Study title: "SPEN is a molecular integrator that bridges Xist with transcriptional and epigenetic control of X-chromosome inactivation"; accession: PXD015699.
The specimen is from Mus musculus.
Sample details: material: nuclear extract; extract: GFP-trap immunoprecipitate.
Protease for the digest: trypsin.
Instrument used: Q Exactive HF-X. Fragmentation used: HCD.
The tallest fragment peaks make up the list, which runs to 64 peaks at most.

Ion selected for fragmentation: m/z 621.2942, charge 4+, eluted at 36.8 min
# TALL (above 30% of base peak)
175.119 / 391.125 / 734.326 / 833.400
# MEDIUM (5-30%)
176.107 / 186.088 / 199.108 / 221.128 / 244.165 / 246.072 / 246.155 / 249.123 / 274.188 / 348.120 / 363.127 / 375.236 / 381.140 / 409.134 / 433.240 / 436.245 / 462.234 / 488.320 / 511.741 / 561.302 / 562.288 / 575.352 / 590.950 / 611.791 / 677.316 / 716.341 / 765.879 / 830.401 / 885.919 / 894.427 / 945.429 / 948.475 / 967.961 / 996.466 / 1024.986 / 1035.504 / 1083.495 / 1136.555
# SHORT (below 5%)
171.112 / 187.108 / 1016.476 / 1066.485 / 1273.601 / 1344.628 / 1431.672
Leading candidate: FTNANFQEVSAHTSSGKDVSEAR (99%)
PTMs: none; Monoisotopic mass: 2481.1520 Da; Mass error: -1.8 ppm; Explained intensity: 35%; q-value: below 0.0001; From protein: Protein AF-10 (Mllt10, O54826); Organism: Mus musculus; Neutral mass: 2481.148 Da
Marked peaks: 175.119 is y1, 246.155 is y2, 462.234 is y4, 561.302 is y5, 948.475 is y9, 1035.504 is y10, 1136.555 is y11, 1273.601 is y12, 1344.628 is y13, 1431.672 is y14, 716.341 is y14++, 765.879 is y15++, 830.401 is y16++, 894.427 is y17++, 967.961 is y18++, 1024.986 is y19++, 249.123 is b2, 885.919 is y17-NH3++, 1016.476 is y19-NH3++, 221.128 is a2